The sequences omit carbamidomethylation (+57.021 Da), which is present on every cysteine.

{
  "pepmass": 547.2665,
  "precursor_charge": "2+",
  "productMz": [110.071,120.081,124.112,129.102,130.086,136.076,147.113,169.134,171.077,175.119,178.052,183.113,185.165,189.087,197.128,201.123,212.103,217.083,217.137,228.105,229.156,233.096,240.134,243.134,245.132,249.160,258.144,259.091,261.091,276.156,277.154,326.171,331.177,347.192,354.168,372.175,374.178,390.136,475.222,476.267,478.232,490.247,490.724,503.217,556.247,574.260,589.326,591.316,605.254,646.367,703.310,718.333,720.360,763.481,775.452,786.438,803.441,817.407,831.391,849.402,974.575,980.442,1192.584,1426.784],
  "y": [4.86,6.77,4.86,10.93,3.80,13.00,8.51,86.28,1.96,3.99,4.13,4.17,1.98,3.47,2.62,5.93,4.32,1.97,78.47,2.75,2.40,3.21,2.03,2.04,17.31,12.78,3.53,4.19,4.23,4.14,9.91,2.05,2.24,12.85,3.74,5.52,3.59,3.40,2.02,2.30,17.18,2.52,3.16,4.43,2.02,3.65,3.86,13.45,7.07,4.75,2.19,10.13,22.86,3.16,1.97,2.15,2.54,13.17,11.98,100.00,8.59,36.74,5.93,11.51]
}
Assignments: 849.402 [y7], 217.137 [a2], 980.442 [y8], 720.360 [y6], 245.132 [b2], 478.232 [y4], 591.316 [y5], 347.192 [y3], 831.391 [y7-H2O], 129.102 [y1-H2O], 147.113 [y1], 372.175 [internal EEI], 503.217 [b4], 261.091 [internal ME], 259.091 [internal EE], 276.156 [y2], 130.086 [y1-NH3], 354.168 [internal EEI-H2O], 374.178 [b3], 258.144 [y2-H2O], 390.136 [internal MEE], 233.096 [internal ME-CO], 490.724 [y8(2+)], 243.134 [internal EI], 475.222 [a4]
Peptide: LMEEIMAEK
Confidence in the match: very strong
Formula: C46H80N10O16S2
Calculated monoisotopic mass: 1092.5195 Da
Intensity explained: 58%
Bond coverage: 8 of 8
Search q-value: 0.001
Neutral mass: 1092.518 Da
Order not fixed by the main ion series: none

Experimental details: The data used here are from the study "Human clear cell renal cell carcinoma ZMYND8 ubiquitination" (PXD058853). Sample species: Homo sapiens. Conditions of this sample: strain: HEK293T; material: cell lysate immunoprecipitate; genotype: overexpression of tagged ZMYND8, ubiquitin and SPOP. Digestion was done with trypsin. Spectrometer: LTQ Orbitrap Elite. Peaks come from MaxQuant's processed lists, in which most multiply charged fragments are given as 1+.